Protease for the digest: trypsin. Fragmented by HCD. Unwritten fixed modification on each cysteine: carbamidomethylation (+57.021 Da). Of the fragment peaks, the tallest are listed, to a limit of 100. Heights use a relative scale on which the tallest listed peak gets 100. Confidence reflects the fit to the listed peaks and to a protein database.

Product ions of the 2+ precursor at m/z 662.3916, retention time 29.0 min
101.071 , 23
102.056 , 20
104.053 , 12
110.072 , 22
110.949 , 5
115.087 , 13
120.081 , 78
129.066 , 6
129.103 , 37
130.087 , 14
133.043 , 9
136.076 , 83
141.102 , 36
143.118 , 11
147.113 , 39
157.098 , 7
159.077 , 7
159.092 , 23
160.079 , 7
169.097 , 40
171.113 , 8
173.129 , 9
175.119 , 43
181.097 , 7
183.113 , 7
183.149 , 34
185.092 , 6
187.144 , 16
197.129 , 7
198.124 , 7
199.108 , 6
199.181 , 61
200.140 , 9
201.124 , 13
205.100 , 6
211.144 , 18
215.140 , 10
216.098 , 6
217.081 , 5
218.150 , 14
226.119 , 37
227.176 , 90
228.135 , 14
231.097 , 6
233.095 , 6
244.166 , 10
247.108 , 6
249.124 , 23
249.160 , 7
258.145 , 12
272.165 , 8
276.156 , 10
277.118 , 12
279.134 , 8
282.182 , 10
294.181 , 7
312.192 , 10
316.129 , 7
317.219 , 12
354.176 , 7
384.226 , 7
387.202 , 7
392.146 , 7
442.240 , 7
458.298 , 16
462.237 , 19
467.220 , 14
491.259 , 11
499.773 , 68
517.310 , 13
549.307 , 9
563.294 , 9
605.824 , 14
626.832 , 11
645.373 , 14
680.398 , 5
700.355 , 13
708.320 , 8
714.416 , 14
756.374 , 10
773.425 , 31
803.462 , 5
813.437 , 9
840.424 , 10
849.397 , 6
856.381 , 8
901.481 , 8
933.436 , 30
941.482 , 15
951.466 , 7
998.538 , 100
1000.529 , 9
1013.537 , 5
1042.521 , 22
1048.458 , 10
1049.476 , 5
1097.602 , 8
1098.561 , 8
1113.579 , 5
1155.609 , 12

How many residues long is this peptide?
The peptide has 12 residues.

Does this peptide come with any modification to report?
No, none.

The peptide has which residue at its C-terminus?
Residue: arginine (R).

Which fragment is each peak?
imm Q 101.07, y1 175.12, a2 199.18, b2 227.18, internal-PQQ 354.18, y8-18(2+) 442.24, y9-17(2+) 491.26, y9(2+) 499.77, y5 517.31, y10(2+) 549.31, y6 645.37, y7 773.43, y8 901.48, y9 998.54, y10 1097.60

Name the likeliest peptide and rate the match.
ILVPQQQGSVVR
P(correct): 99%
Other contenders: none close

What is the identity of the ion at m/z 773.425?
m/z 773.425, ion y7, the last 7 residues (QQGSVVR), charge 1+.